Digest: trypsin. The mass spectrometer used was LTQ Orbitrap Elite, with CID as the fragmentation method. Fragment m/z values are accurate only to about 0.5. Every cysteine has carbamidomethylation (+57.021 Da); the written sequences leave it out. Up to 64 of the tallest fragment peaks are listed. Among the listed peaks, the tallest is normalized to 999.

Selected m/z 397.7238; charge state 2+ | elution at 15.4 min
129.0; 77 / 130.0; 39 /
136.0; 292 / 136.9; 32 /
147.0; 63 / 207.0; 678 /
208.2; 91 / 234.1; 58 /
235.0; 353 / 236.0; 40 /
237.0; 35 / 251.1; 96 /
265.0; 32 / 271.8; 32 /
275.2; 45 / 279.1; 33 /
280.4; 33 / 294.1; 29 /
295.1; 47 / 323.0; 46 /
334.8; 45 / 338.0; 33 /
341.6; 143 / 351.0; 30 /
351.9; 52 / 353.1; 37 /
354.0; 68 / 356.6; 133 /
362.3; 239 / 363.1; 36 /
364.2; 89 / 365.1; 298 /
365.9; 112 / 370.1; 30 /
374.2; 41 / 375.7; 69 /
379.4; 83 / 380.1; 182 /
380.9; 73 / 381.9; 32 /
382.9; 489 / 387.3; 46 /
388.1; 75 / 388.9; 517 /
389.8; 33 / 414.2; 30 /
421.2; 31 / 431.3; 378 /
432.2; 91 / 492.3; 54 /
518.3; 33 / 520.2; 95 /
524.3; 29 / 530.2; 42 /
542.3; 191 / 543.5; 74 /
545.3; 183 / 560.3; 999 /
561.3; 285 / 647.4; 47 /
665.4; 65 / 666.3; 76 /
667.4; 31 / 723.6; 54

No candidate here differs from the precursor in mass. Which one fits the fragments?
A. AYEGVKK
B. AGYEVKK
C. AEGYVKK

AYEGVKK, listed as A.

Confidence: firm
Ions assigned: [(147.0, "y1"), (275.2, "y2"), (374.2, "y3"), (431.3, "y4"), (560.3, "y5"), (362.3, "y6^2"), (235.0, "b2"), (364.2, "b3"), (421.2, "b4"), (520.2, "b5"), (542.3, "y5-H2O"), (207.0, "a2"), (388.9, "precursor-H2O^2"), (136.0, "immonium Y"), (432.2, "y4 isotope"), (543.5, "y5-H2O isotope"), (561.3, "y5 isotope")]